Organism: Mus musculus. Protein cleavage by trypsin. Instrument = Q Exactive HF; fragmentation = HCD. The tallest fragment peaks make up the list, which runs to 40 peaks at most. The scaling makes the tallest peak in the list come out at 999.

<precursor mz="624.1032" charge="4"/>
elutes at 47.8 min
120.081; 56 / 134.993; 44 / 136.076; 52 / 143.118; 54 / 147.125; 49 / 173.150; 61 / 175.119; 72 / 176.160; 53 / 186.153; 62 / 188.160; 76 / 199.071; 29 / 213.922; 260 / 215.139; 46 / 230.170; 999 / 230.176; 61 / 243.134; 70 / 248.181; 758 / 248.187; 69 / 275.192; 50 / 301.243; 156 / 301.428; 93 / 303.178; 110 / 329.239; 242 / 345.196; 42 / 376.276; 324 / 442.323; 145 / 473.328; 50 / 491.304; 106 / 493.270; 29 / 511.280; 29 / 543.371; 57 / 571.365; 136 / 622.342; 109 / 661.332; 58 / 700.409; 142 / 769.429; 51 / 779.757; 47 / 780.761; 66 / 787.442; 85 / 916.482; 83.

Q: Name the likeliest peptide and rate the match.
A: (tmt)-VLEESELARK(tmt)EEMDK(tmt)
Reliability: 99%

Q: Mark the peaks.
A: y1 (376.276) | y2 (491.304) | y3 (622.342) | b1 (329.239) | b2 (442.323) | b3 (571.365) | b4 (700.409) | b5 (787.442) | b6 (916.482) | b5-H2O (769.429) | a1 (301.243) | a3 (543.371) | whole tag (230.170)